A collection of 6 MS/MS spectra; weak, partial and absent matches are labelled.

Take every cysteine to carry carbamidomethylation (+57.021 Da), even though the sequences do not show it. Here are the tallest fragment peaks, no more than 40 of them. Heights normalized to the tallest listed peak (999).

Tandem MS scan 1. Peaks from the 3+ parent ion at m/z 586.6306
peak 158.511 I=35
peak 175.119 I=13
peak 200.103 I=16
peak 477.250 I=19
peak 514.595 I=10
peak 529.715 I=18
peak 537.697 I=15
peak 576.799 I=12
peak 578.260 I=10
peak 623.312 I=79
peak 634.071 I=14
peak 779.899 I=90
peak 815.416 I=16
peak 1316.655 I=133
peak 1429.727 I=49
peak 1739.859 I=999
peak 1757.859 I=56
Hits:
1. QAELAAQKAREEEER [90%]
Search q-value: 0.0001
Assignments:
peak 158.511 I=35 = ?
peak 175.119 I=13 = y1
peak 200.103 I=16 = b2
peak 477.250 I=19 = y12^3
peak 514.595 I=10 = ?
peak 529.715 I=18 = ?
peak 537.697 I=15 = ?
peak 576.799 I=12 = ?
peak 578.260 I=10 = ?
peak 623.312 I=79 = y10^2
peak 634.071 I=14 = ?
peak 779.899 I=90 = y13^2
peak 815.416 I=16 = y14^2
peak 1316.655 I=133 = y11
peak 1429.727 I=49 = y12
peak 1739.859 I=999 = ?
peak 1757.859 I=56 = ?

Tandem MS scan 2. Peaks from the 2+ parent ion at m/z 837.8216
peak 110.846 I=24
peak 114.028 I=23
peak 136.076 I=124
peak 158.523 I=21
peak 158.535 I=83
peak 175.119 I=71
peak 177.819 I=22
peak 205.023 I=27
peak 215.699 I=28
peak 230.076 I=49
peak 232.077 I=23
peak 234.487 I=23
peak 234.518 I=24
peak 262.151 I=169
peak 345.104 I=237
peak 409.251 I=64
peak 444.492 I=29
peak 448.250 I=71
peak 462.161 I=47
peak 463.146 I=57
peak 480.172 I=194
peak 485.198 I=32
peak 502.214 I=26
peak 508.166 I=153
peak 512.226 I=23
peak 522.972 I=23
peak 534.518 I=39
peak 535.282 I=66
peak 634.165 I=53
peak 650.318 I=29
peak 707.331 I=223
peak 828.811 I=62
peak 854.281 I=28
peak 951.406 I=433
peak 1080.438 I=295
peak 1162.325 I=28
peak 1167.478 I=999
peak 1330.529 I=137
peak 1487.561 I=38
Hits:
1. GGDDYSEDEGDSSVSR [99%]
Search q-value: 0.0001
Assignments:
peak 110.846 I=24 = ?
peak 114.028 I=23 = ?
peak 136.076 I=124 = Y immonium
peak 158.523 I=21 = ?
peak 158.535 I=83 = ?
peak 175.119 I=71 = y1
peak 177.819 I=22 = ?
peak 205.023 I=27 = ?
peak 215.699 I=28 = ?
peak 230.076 I=49 = b3
peak 232.077 I=23 = ?
peak 234.487 I=23 = ?
peak 234.518 I=24 = ?
peak 262.151 I=169 = y2
peak 345.104 I=237 = b4
peak 409.251 I=64 = ?
peak 444.492 I=29 = ?
peak 448.250 I=71 = y4
peak 462.161 I=47 = ?
peak 463.146 I=57 = ?
peak 480.172 I=194 = a5
peak 485.198 I=32 = ?
peak 502.214 I=26 = ?
peak 508.166 I=153 = b5
peak 512.226 I=23 = ?
peak 522.972 I=23 = ?
peak 534.518 I=39 = ?
peak 535.282 I=66 = y5
peak 634.165 I=53 = ?
peak 650.318 I=29 = y6
peak 707.331 I=223 = y7
peak 828.811 I=62 = p-H2O^2
peak 854.281 I=28 = ?
peak 951.406 I=433 = y9
peak 1080.438 I=295 = y10
peak 1162.325 I=28 = ?
peak 1167.478 I=999 = y11
peak 1330.529 I=137 = y12
peak 1487.561 I=38 = ?

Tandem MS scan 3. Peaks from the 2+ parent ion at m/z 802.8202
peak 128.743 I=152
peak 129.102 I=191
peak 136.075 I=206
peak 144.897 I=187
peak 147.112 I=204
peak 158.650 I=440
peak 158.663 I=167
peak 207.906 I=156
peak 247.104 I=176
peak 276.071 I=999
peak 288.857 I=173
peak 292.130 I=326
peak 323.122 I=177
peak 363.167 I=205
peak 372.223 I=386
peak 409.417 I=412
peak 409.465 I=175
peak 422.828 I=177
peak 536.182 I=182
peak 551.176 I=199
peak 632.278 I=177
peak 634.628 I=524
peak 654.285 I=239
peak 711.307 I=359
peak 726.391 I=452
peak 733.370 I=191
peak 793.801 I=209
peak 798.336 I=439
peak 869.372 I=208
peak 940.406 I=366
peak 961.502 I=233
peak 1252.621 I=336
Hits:
1. GSSGCSEAGGAGHEEGR [60%]
Assignments:
peak 128.743 I=152 = ?
peak 129.102 I=191 = ?
peak 136.075 I=206 = ?
peak 144.897 I=187 = ?
peak 147.112 I=204 = ?
peak 158.650 I=440 = ?
peak 158.663 I=167 = ?
peak 207.906 I=156 = ?
peak 247.104 I=176 = ?
peak 276.071 I=999 = ?
peak 288.857 I=173 = ?
peak 292.130 I=326 = ?
peak 323.122 I=177 = ?
peak 363.167 I=205 = ?
peak 372.223 I=386 = ?
peak 409.417 I=412 = ?
peak 409.465 I=175 = ?
peak 422.828 I=177 = ?
peak 536.182 I=182 = b6
peak 551.176 I=199 = ?
peak 632.278 I=177 = ?
peak 634.628 I=524 = ?
peak 654.285 I=239 = ?
peak 711.307 I=359 = ?
peak 726.391 I=452 = ?
peak 733.370 I=191 = ?
peak 793.801 I=209 = p-H2O^2
peak 798.336 I=439 = ?
peak 869.372 I=208 = y9
peak 940.406 I=366 = y10
peak 961.502 I=233 = ?
peak 1252.621 I=336 = ?

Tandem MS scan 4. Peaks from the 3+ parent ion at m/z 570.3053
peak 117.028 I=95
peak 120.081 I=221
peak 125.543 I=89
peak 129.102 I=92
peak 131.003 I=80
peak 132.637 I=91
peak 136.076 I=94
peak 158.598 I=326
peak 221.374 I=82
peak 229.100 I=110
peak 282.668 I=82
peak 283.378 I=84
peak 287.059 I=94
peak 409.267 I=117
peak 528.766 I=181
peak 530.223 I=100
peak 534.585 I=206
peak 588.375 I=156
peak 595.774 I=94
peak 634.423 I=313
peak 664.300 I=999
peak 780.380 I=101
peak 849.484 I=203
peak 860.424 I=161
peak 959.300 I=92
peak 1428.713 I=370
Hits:
1. ARDYSAPVNFISAGLK [60%]
Assignments:
peak 117.028 I=95 = ?
peak 120.081 I=221 = F immonium
peak 125.543 I=89 = ?
peak 129.102 I=92 = y1-H2O
peak 131.003 I=80 = ?
peak 132.637 I=91 = ?
peak 136.076 I=94 = Y immonium
peak 158.598 I=326 = ?
peak 221.374 I=82 = ?
peak 229.100 I=110 = ?
peak 282.668 I=82 = ?
peak 283.378 I=84 = ?
peak 287.059 I=94 = ?
peak 409.267 I=117 = ?
peak 528.766 I=181 = ?
peak 530.223 I=100 = ?
peak 534.585 I=206 = ?
peak 588.375 I=156 = y6
peak 595.774 I=94 = ?
peak 634.423 I=313 = ?
peak 664.300 I=999 = b6
peak 780.380 I=101 = ?
peak 849.484 I=203 = y8
peak 860.424 I=161 = b8
peak 959.300 I=92 = ?
peak 1428.713 I=370 = ?

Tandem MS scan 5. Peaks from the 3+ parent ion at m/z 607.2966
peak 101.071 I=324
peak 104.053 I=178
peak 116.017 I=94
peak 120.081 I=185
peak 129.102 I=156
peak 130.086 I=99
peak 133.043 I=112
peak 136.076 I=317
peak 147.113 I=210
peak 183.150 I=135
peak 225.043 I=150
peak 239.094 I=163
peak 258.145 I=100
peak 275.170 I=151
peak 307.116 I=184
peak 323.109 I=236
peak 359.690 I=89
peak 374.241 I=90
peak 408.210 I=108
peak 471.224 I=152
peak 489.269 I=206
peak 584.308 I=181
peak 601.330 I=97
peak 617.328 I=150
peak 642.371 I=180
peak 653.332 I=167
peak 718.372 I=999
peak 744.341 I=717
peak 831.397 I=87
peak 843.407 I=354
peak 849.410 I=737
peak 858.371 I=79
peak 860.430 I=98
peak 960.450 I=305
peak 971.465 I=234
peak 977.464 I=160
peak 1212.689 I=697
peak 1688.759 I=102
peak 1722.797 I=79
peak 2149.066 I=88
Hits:
1. LPLMECVQMTQDVQK [99%]
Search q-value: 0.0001
Assignments:
peak 101.071 I=324 = Q immonium
peak 104.053 I=178 = M immonium
peak 116.017 I=94 = ?
peak 120.081 I=185 = ?
peak 129.102 I=156 = y1-H2O
peak 130.086 I=99 = y1-NH3
peak 133.043 I=112 = C(cam) immonium
peak 136.076 I=317 = ?
peak 147.113 I=210 = y1
peak 183.150 I=135 = a2
peak 225.043 I=150 = ?
peak 239.094 I=163 = ?
peak 258.145 I=100 = y2-NH3
peak 275.170 I=151 = y2
peak 307.116 I=184 = ?
peak 323.109 I=236 = ?
peak 359.690 I=89 = y6^2
peak 374.241 I=90 = y3
peak 408.210 I=108 = ?
peak 471.224 I=152 = int PLME
peak 489.269 I=206 = y4
peak 584.308 I=181 = b5
peak 601.330 I=97 = ?
peak 617.328 I=150 = y5
peak 642.371 I=180 = ?
peak 653.332 I=167 = ?
peak 718.372 I=999 = y6
peak 744.341 I=717 = b6
peak 831.397 I=87 = y7-H2O
peak 843.407 I=354 = b7
peak 849.410 I=737 = y7
peak 858.371 I=79 = ?
peak 860.430 I=98 = ?
peak 960.450 I=305 = y8-NH3
peak 971.465 I=234 = b8
peak 977.464 I=160 = y8
peak 1212.689 I=697 = ?
peak 1688.759 I=102 = y14-H2O
peak 1722.797 I=79 = ?
peak 2149.066 I=88 = ?

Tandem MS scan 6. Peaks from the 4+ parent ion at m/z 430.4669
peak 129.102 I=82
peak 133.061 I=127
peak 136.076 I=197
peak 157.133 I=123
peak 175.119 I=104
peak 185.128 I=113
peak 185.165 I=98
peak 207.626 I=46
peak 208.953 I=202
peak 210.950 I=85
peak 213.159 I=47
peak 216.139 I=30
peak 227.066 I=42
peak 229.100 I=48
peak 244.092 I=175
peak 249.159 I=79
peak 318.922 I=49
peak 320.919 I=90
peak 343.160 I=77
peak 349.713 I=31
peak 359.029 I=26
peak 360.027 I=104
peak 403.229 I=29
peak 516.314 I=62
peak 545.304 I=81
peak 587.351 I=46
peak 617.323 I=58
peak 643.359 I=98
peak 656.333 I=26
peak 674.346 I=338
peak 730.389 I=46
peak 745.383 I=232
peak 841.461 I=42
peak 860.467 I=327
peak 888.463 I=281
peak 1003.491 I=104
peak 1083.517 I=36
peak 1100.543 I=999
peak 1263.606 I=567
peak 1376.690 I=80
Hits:
1. DQVIYPDGREDQKR [99%]
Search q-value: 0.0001
Assignments:
peak 129.102 I=82 = ?
peak 133.061 I=127 = ?
peak 136.076 I=197 = Y immonium
peak 157.133 I=123 = ?
peak 175.119 I=104 = y1
peak 185.128 I=113 = ?
peak 185.165 I=98 = int VI-CO
peak 207.626 I=46 = y3-NH3^2
peak 208.953 I=202 = ?
peak 210.950 I=85 = ?
peak 213.159 I=47 = int VI
peak 216.139 I=30 = y3^2
peak 227.066 I=42 = b2-NH3
peak 229.100 I=48 = ?
peak 244.092 I=175 = b2
peak 249.159 I=79 = ?
peak 318.922 I=49 = ?
peak 320.919 I=90 = ?
peak 343.160 I=77 = b3
peak 349.713 I=31 = ?
peak 359.029 I=26 = ?
peak 360.027 I=104 = ?
peak 403.229 I=29 = ?
peak 516.314 I=62 = ?
peak 545.304 I=81 = ?
peak 587.351 I=46 = ?
peak 617.323 I=58 = ?
peak 643.359 I=98 = ?
peak 656.333 I=26 = ?
peak 674.346 I=338 = ?
peak 730.389 I=46 = ?
peak 745.383 I=232 = ?
peak 841.461 I=42 = ?
peak 860.467 I=327 = ?
peak 888.463 I=281 = y7
peak 1003.491 I=104 = y8
peak 1083.517 I=36 = y9-NH3
peak 1100.543 I=999 = y9
peak 1263.606 I=567 = y10
peak 1376.690 I=80 = y11

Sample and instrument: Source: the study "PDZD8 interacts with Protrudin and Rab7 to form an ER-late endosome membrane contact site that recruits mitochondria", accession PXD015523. The material is from Homo sapiens. Enzyme: trypsin. Recorded on Q Exactive Plus. Processing: isotope clusters collapsed and converted to charge 1; other peaks left as measured.